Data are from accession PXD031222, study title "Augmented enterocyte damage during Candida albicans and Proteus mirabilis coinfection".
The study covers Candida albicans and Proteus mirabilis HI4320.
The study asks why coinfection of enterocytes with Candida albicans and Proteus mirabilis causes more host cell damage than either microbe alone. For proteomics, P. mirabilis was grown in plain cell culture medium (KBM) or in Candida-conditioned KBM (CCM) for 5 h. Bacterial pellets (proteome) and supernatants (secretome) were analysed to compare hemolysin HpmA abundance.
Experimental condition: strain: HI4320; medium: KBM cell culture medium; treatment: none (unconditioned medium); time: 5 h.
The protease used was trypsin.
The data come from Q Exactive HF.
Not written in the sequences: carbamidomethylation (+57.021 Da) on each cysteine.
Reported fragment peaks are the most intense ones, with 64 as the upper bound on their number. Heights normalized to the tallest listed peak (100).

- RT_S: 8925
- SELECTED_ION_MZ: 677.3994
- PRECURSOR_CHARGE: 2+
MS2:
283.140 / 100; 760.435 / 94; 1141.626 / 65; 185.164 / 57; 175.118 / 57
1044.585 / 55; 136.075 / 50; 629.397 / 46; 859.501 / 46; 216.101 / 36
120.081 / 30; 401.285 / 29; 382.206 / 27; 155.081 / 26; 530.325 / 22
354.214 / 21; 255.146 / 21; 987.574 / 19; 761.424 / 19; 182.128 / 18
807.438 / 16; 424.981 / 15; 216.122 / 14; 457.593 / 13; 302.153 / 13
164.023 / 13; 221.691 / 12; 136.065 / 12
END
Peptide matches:
- VLPGQVMVELIR 0.99
Precursor mass error: -0.6 ppm | Bonds covered: 9 of 11 | Measured neutral mass: 1352.784 Da
Assignments: [(175.118, "y1"), (401.285, "y3"), (530.325, "y4"), (629.397, "y5"), (760.435, "y6"), (859.501, "y7"), (987.574, "y8"), (1044.585, "y9"), (1141.626, "y10"), (807.438, "b8-NH3"), (185.164, "a2"), (155.081, "internal PG"), (283.140, "internal PGQ"), (382.206, "internal PGQV")]